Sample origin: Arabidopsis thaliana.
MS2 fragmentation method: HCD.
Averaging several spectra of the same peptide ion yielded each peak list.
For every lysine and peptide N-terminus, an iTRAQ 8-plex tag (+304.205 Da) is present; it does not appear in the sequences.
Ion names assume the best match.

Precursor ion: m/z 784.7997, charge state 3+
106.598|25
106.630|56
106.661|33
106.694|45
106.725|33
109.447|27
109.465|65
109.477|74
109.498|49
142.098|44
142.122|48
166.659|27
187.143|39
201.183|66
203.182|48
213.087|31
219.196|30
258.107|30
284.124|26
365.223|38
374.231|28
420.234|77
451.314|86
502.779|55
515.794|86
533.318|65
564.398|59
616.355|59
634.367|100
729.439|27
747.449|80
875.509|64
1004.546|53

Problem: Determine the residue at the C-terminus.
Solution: Lysine, symbol K.

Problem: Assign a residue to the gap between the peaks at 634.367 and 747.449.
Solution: The gap is 113.082, which matches leucine or isoleucine (L/I), residue mass 113.084.

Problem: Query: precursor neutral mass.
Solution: 2351.377 Da, i.e. (m/z − 1.00728) × 3.

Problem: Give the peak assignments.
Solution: y1 (451.31); y2 (564.40); b1 (420.23); b2 (533.32); b3 (634.37); b4 (747.45); b5 (875.51); b6 (1004.55); b3-H2O (616.36); b4-H2O (729.44)

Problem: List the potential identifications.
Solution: {"DITLQEAETIAVSILK": "very high, 99%"}